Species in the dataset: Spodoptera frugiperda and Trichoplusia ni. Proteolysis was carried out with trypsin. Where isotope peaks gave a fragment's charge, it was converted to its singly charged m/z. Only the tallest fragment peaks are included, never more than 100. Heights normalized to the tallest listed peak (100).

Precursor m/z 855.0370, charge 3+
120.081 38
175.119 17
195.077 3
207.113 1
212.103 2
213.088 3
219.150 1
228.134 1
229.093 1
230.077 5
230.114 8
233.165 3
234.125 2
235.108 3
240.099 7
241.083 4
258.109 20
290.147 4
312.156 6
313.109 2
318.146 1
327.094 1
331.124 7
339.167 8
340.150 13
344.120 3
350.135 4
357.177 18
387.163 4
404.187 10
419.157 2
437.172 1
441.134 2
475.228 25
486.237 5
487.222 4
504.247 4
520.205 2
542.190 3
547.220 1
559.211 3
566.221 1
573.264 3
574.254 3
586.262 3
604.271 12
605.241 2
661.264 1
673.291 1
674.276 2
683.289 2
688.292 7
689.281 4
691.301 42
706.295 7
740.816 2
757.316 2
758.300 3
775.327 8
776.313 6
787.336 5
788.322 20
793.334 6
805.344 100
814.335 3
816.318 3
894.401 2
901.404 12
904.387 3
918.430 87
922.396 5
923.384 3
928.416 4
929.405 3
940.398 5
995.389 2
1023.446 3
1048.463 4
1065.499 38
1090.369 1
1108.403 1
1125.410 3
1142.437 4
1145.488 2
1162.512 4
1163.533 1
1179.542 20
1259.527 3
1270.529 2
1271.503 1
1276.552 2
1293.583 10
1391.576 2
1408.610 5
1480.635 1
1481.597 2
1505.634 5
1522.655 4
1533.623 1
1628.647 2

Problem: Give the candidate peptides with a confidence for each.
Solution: QEVFSDSFTNDNNFLNSEANDR, near certain

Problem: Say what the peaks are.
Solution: 805.344 -> y7, 918.430 -> y8, 691.301 -> y6, 1065.499 -> y9, 120.081 -> Imm-F, 475.228 -> y4, 788.322 -> y7-NH3, 1179.542 -> y10, 258.109 -> b2, 357.177 -> b3, 175.119 -> y1, 340.150 -> b3-NH3, 901.404 -> y8-NH3, 604.271 -> y5, 1293.583 -> y11, 404.187 -> y3, 230.114 -> a2, 339.167 -> b3-H2O, 775.327 -> b7-H2O, 240.099 -> b2-H2O, 688.292 -> b6-H2O, 331.124 -> internal TND, 793.334 -> b7, 776.313 -> b7-NH3, 486.237 -> b4-H2O, 230.077 -> internal ND, 1408.610 -> y12, 787.336 -> y7-H2O, 1505.634 -> y13-NH3, 922.396 -> b8-H2O, 940.398 -> b8, 290.147 -> y2, 1522.655 -> y13, 1048.463 -> y9-NH3, 487.222 -> b4-NH3, 504.247 -> b4, 387.163 -> y3-NH3, 241.083 -> b2-NH3, 350.135 -> internal FSD, 1162.512 -> y10-NH3, 689.281 -> b6-NH3, 586.262 -> y5-H2O, 344.120 -> internal NDN, 235.108 -> internal FS, 1023.446 -> b9-H2O, 574.254 -> b5-NH3, 573.264 -> b5-H2O, 929.405 -> y16^2, 923.384 -> b8-NH3, 674.276 -> y6-NH3, 1270.529 -> b11, 1276.552 -> y11-NH3, 1391.576 -> y12-NH3, 1481.597 -> b13-NH3, 1628.647 -> b14-NH3, 673.291 -> y6-H2O, 207.113 -> internal FS-CO, 229.093 -> internal NN, 228.134 -> internal LN

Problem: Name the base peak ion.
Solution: The identity of the m/z 805.344 peak is y7: the last 7 residues (NSEANDR), charge 1+.

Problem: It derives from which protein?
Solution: Eukaryotic translation initiation factor 4 gamma 3 isoform X1 (LOC113495640, A0A7E5VPR5, Trichoplusia ni), residues 342 to 363.

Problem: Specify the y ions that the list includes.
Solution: y1, y2, y3, y4, y5, y6, y7, y8, y9, y10, y11, y12, y13 and y16.

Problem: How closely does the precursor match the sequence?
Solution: m/z (calc) = 855.0371; error = -0.1 ppm.